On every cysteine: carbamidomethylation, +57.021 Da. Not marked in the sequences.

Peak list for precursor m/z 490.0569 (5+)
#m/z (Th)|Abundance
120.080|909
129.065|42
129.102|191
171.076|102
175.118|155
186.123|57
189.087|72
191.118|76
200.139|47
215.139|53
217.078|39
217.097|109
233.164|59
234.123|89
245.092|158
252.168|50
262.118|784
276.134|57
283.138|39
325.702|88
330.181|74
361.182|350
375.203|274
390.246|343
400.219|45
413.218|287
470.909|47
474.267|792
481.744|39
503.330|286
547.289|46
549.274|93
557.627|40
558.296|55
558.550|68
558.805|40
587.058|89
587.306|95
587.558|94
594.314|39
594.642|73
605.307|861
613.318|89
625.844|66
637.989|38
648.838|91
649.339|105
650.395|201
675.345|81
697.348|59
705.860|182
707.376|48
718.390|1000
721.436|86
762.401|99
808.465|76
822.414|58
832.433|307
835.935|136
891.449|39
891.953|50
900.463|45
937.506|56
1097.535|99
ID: TDGKVFQFLNAKCESAFLSKR (99%)
Error: +0.3 ppm | Backbone bonds with an ion: 15 of 20 | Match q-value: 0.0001 | Source protein: Large ribosomal subunit protein eL24 (RPL24, P83731) | Taxon: Homo sapiens | Observed mass: 2445.248 Da | Order not fixed by the main ion series: T1-D2, G3-V5, F6-Q7, S19-K20
Peak annotations: 175.12 y1 | 390.25 y3 | 503.33 y4 | 252.17 y4(2+) | 650.40 y5 | 325.70 y5(2+) | 721.44 y6 | 808.47 y7 | 937.51 y8 | 1097.54 y9 | 549.27 y9(2+) | 613.32 y10(2+) | 648.84 y11(2+) | 705.86 y12(2+) | 470.91 y12(3+) | 762.40 y13(2+) | 835.94 y14(2+) | 557.63 y14(3+) | 649.34 y16(3+) | 217.08 b2 | 697.35 y12-NH3(2+) | 891.45 y15-NH3(2+) | 189.09 a2 | 400.22 int. DGKV | 120.08 immonium F | 891.95 y15-NH3(2+) isotope
Further peaks fit a co-eluting peptide: FNLMLGER, 2+, precursor 490.26. Ions: 262.12 b2 | 361.18 y3 | 375.20 b3 | 474.27 y4 | 605.31 y5 | 718.39 y6 | 832.43 y7

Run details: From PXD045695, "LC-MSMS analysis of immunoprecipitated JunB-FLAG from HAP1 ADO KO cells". organism=Homo sapiens. Sample details: strain: HAP1; material: cells; genotype: ADO knockout, transfected with JUNB-FLAG plasmid; health: chronic myelogenous leukemia derived cell line; treatment: non-targeting control siRNA; dose: 25 nM siRNA; medium: IMDM; extract: JUNB-FLAG immunoprecipitation (Flag-Trap), Arg-C digest. Precursors were fragmented using HCD; instrument: Orbitrap Eclipse.